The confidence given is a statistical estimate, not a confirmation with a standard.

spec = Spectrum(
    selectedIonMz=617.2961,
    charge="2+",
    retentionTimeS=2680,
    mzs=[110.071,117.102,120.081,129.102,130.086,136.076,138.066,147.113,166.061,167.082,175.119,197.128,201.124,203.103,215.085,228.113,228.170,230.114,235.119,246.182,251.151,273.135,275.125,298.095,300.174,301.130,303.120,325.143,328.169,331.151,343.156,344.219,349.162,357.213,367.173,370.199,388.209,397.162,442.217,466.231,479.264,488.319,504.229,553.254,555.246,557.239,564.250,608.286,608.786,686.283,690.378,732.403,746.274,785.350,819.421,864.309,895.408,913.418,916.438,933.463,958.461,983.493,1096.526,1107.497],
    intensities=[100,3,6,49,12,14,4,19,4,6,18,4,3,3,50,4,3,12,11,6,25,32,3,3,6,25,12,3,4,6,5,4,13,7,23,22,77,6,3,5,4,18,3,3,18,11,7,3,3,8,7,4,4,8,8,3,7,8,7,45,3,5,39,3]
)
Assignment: HYNESDLSLR
Probability correct: 0.99
PTMs: none | Molecular formula: C52H80N16O19 | Mass error: -0.7 ppm | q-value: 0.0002 | Neutral mass: 1232.578 Da | Termini: one end was not made by the enzyme
Ion assignments: 175.12 y1, 488.32 y4, 690.38 y6, 819.42 y7, 933.46 y8, 1096.53 y9, 301.13 b2, 746.27 b6, 916.44 y8-NH3, 397.16 b3-H2O, 273.14 a2, 608.29 parent-H2O²⁺, 608.79 parent-NH3²⁺, 110.07 immonium H, 136.08 immonium Y

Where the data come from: Enzyme used for proteolysis: trypsin. How were the spectra acquired? On Orbitrap Exploris 480, using HCD.